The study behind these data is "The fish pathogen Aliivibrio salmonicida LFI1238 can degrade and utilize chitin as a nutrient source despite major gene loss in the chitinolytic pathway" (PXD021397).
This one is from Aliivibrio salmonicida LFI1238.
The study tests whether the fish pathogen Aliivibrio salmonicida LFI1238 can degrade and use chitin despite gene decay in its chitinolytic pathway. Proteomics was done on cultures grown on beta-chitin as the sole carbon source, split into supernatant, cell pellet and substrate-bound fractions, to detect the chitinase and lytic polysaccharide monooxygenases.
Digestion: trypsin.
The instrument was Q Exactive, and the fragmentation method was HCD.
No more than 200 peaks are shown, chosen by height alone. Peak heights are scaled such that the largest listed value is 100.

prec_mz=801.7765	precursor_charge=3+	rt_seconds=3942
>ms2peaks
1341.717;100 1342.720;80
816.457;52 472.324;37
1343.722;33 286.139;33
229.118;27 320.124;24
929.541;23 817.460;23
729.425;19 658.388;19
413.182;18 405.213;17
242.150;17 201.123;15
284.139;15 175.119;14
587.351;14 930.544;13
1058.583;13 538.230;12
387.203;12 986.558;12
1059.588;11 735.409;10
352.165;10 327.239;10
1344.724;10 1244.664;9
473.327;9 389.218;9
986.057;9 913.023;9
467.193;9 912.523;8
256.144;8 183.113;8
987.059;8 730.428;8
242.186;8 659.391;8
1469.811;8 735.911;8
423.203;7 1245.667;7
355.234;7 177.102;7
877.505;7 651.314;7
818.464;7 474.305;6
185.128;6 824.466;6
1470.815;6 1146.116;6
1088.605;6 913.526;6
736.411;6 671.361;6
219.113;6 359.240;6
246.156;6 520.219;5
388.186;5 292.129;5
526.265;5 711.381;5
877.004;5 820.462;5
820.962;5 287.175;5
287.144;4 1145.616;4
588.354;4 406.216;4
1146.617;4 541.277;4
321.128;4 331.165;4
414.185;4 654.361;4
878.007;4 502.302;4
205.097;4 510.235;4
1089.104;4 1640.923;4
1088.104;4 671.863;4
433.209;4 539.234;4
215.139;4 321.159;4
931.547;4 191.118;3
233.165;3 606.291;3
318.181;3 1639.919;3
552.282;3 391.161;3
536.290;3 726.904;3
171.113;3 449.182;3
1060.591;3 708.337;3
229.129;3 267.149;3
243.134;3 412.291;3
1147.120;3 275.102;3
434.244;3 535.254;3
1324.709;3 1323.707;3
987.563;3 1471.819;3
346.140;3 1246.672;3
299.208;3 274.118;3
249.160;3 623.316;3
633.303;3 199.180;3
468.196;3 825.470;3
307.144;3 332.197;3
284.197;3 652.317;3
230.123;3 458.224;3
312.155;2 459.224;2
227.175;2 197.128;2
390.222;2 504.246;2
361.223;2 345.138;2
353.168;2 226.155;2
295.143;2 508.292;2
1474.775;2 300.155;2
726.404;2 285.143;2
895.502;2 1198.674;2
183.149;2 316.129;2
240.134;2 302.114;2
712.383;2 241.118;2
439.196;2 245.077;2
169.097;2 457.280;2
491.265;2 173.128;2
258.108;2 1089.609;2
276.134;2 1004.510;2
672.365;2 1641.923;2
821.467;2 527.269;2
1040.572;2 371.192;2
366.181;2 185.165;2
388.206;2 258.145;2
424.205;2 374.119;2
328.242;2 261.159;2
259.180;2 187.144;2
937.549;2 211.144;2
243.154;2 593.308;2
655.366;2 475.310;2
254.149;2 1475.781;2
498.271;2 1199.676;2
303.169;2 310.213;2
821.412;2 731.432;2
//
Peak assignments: [(175.12, "y1 +R"), (246.16, "y2 +A"), (359.24, "y3 +I"), (472.32, "y4 +L"), (587.35, "y5 +D"), (658.39, "y6 +A"), (729.43, "y7 +A"), (816.46, "y8 +S"), (929.54, "y9 +I"), (1058.58, "y10 +E"), (1244.66, "y11 +W"), (1341.72, "y12 +P"), (671.36, "y12(2+)"), (1469.81, "y13 +K"), (735.41, "y13(2+)"), (1639.92, "y15 +GL"), (820.46, "y15(2+)"), (877.00, "y16(2+) +L"), (912.52, "y17(2+) +A"), (986.06, "y18(2+) +F"), (1088.10, "y20(2+) +GF"), (1145.62, "y21(2+) +D"), (229.12, "b2 +ID"), (286.14, "b3 +G"), (433.21, "b4 +F"), (651.31, "b6 +FA"), (821.41, "b8 +LG"), (1474.78, "b13"), (229.13, "y2-NH3"), (1040.57, "y10-H2O"), (1323.71, "y12-H2O"), (726.40, "y13-H2O(2+)"), (633.30, "b6-H2O"), (201.12, "a2"), (258.15, "a3"), (405.21, "a4"), (623.32, "a6"), (171.11, "internal LG"), (177.10, "internal GF-CO"), (185.13, "internal AL"), (191.12, "internal FA-CO"), (199.18, "internal LI-CO"), (205.10, "internal GF"), (215.14, "internal EI-CO"), (219.11, "internal FA"), (226.16, "internal KP"), (227.18, "internal LI"), (242.15, "internal ALG"), (242.19, "internal LK"), (243.13, "internal EI"), (256.14, "internal PW-CO"), (258.11, "internal AAD"), (267.15, "internal FF-CO"), (284.14, "internal PW"), (284.20, "internal LGL"), (295.14, "internal FF"), (299.21, "internal GLK"), (300.16, "internal ADL"), (316.13, "internal WE"), (320.12, "internal DGF"), (332.20, "internal FAL"), (345.14, "internal SAAD"), (352.17, "internal GFF"), (355.23, "internal ALGL"), (366.18, "internal FFA"), (371.19, "internal AADL"), (389.22, "internal FALG"), (412.29, "internal LGLK"), (413.18, "internal PWE"), (423.20, "internal GFFA"), (467.19, "internal DGFF"), (526.27, "internal PWEI"), (541.28, "internal KPWE"), (230.12, "b2 isotope"), (243.15, "internal ALG isotope"), (285.14, "internal PW isotope"), (287.14, "b3 isotope"), (321.13, "internal DGF isotope"), (353.17, "internal GFF isotope"), (390.22, "internal FALG isotope"), (406.22, "a4 isotope"), (414.19, "internal PWE isotope"), (424.21, "internal GFFA isotope"), (468.20, "internal DGFF isotope"), (473.33, "y4 isotope"), (527.27, "internal PWEI isotope"), (588.35, "y5 isotope"), (652.32, "b6 isotope"), (659.39, "y6 isotope"), (671.86, "y12(2+) isotope"), (672.37, "y12(2+) 2nd isotope"), (726.90, "y13-H2O(2+) isotope"), (730.43, "y7 isotope"), (731.43, "y7 2nd isotope"), (735.91, "y13(2+) isotope"), (736.41, "y13(2+) 2nd isotope"), (817.46, "y8 isotope"), (818.46, "y8 2nd isotope"), (820.96, "y15(2+) isotope"), (821.47, "y15(2+) 2nd isotope"), (877.51, "y16(2+) isotope"), (878.01, "y16(2+) 2nd isotope"), (913.02, "y17(2+) isotope"), (913.53, "y17(2+) 2nd isotope"), (930.54, "y9 isotope"), (931.55, "y9 2nd isotope"), (986.56, "y18(2+) isotope"), (987.06, "y18(2+) 2nd isotope"), (987.56, "y18(2+) 3rd isotope"), (1059.59, "y10 isotope"), (1060.59, "y10 2nd isotope"), (1088.61, "y20(2+) isotope"), (1089.10, "y20(2+) 2nd isotope"), (1089.61, "y20(2+) 3rd isotope"), (1146.12, "y21(2+) isotope"), (1146.62, "y21(2+) 2nd isotope"), (1147.12, "y21(2+) 3rd isotope"), (1245.67, "y11 isotope"), (1246.67, "y11 2nd isotope"), (1324.71, "y12-H2O isotope"), (1342.72, "y12 isotope"), (1343.72, "y12 2nd isotope"), (1344.72, "y12 3rd isotope"), (1470.82, "y13 isotope"), (1471.82, "y13 2nd isotope"), (1475.78, "b13 isotope"), (1640.92, "y15 isotope"), (1641.92, "y15 2nd isotope")]
First choice: IDGFFALGLKPWEISAADLIAR
ID confidence: 0.99
Modified residues: none
Mass error: +3.3 ppm
Intensity explained: 82%
Bond coverage: 21 of 21
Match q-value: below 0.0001
Measured neutral mass: 2402.308 Da
Order not fixed by the main ion series: none